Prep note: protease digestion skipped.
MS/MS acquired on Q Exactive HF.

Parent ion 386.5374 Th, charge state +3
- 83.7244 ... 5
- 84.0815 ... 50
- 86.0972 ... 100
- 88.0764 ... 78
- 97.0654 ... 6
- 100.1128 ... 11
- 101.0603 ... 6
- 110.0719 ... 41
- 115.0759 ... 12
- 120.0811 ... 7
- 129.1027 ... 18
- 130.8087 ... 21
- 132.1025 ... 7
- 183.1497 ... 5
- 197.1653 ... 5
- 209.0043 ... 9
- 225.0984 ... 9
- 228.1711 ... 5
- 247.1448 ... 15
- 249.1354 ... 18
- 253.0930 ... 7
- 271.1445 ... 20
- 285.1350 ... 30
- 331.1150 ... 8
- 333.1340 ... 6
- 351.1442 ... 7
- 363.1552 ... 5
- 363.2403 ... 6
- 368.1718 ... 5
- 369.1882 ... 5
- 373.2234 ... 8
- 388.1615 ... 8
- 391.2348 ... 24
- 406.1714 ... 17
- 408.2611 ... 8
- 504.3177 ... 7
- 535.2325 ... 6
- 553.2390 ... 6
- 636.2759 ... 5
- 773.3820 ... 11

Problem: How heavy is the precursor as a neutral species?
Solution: Neutral mass: 1156.590 Da; formula: (m/z − 1.00728) × 3.

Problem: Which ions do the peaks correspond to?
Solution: y3 +HSY = 406.1714 | y4 +F = 553.2390 | b2 +KV = 228.1711 | b3 +Y = 391.2348 | b4 +I = 504.3177 | y3-18 = 388.1615 | y4-18 = 535.2325 | y5-18 = 636.2759 | b3-18 = 373.2234 | a3 = 363.2403 | imm. K-17 = 84.0815 | imm. L/I = 86.0972 | imm. H = 110.0719 | imm. F = 120.0811

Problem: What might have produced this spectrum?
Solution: KVYITFHSY
Confidence in the match: almost certain, 99%